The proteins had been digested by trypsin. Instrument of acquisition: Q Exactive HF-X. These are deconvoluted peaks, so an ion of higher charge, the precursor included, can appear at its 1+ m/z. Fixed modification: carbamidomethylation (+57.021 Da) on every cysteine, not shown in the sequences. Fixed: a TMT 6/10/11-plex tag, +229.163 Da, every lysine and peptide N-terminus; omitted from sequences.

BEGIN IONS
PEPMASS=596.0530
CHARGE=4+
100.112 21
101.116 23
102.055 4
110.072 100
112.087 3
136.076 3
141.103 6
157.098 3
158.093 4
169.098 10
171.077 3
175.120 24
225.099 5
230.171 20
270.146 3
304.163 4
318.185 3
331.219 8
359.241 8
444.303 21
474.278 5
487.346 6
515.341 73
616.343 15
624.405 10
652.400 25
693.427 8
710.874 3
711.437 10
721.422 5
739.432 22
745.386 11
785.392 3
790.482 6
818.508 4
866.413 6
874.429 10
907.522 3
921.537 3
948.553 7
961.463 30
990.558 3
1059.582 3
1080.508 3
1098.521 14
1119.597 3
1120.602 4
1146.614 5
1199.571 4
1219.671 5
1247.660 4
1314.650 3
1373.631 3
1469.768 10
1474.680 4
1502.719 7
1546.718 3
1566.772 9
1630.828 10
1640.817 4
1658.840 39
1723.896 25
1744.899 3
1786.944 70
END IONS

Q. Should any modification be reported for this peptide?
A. No modification to report.

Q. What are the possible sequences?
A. TLAHSPATSSTHSEEGAEAIR
Confidence in the match: very high
Runners-up: none found

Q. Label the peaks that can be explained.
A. E immonium at 102.055, H immonium at 110.072, R-NH3 immonium at 112.087, int(PA-CO) at 141.103, y1-NH3 at 158.093, int(PA) at 169.098, y1 at 175.120, int(HS) at 225.099, whole tag at 230.171, int(PAT) at 270.146, b1 at 331.219, y3 at 359.241, b2 at 444.303, a3 at 487.346, b3 at 515.341, y6 at 616.343, a4 at 624.405, b4 at 652.400, b12++ at 710.874, a5 at 711.437, b5-H2O at 721.422, b5 at 739.432, y7 at 745.386, y8 at 874.429, b7 at 907.522, y9 at 961.463, b8-H2O at 990.558, y10-H2O at 1080.508, y10 at 1098.521, y11 at 1199.571, y13 at 1373.631, y14 at 1474.680

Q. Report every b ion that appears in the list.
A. b1, b2, b3, b4, b5, b7 and b12.

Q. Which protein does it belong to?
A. AP-5 complex subunit zeta-1 (AP5Z1, O43299), residues 728 to 748.

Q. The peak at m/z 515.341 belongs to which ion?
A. You are looking at b3 at m/z 515.341, which corresponds to the first 3 residues (TLA), charge 1+.